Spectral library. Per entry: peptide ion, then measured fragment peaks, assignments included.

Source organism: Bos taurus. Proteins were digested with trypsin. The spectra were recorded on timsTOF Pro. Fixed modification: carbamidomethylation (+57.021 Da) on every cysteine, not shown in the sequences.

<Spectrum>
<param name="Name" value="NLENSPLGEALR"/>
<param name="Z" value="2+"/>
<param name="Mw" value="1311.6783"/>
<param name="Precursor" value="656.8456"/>
<mzs>228.130 268.090 275.124 285.114 285.122 296.085 298.138 300.194 313.114 339.203 344.122 357.173 359.237 367.156 389.237 410.236 418.733 431.152 448.181 476.175 504.767 511.246 523.320 542.296 545.302 554.308 554.795 558.250 589.821 604.815 632.386 635.863 639.338 646.322 647.843 648.345 654.351 654.843 660.376 671.387 671.883 699.401 699.892 755.436 769.439 797.438 818.452 836.457 842.471 939.487 956.510 973.518 1068.520 1085.552 1086.600 1157.634 1209.619 1312.702 1398.778 1435.772 1477.810 1495.830 1495.846 1658.889</mzs>
<intensities>2 3 2 4 2 8 2 3 17 3 2 4 4 4 7 6 3 4 3 5 5 5 8 3 14 3 4 5 3 3 4 4 3 3 2 5 4 4 20 3 3 26 16 37 4 10 3 15 19 6 35 18 8 26 12 13 5 6 32 4 7 100 8 7</intensities>
<assignment>"b2" "" "" "" "" "" "" "" "" "" "" "b3" "y3" "" "" "" "" "" "" "" "" "" "" "" "y5" "" "" "b5" "" "" "" "" "" "" "prec-18^2+" "" "" "" "" "" "" "" "" "y7" "" "" "" "" "y8" "y9-17" "y9" "" "y10-17" "y10" "" "" "" "" "" "" "" "" "" ""</assignment>
</Spectrum>
ID confidence: 99%